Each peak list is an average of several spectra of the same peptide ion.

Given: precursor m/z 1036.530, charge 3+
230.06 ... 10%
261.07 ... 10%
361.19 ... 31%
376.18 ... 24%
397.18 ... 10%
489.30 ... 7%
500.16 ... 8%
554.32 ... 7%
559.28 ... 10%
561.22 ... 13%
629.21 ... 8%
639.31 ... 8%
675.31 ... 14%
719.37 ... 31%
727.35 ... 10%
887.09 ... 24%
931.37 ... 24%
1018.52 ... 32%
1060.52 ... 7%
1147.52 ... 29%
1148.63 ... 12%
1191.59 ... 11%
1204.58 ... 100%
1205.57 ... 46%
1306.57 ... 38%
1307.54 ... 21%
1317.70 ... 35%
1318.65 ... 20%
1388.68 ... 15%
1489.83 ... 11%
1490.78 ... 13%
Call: AVGSTGMAAGQFLDLAGATALGEAEVMQVLTK - 0.90
Residues the ladder does not order: A1-A8, A9-Q11, F12-L13, L15-A16, G17-A18, A24-V26, M27-V29, L30-K32
What each peak is:
- 230.06: y2-H2O
- 361.19: y3
- 675.31: b8
- 719.37: y6
- 887.09: b20-H2O^2
- 931.37: b11
- 1018.52: y9
- 1060.52: b12-H2O
- 1147.52: y10
- 1148.63: y10 13C
- 1191.59: b13
- 1204.58: y11
- 1205.57: y11 13C
- 1306.57: b14
- 1307.54: b14 13C
- 1317.70: y12
- 1318.65: y12 13C
- 1388.68: y13
- 1489.83: y14
- 1490.78: b16

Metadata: Origin (species): Zea mays. Fragmentation type: HCD. Fragments were measured at unit resolution, so match them within 0.5 m/z.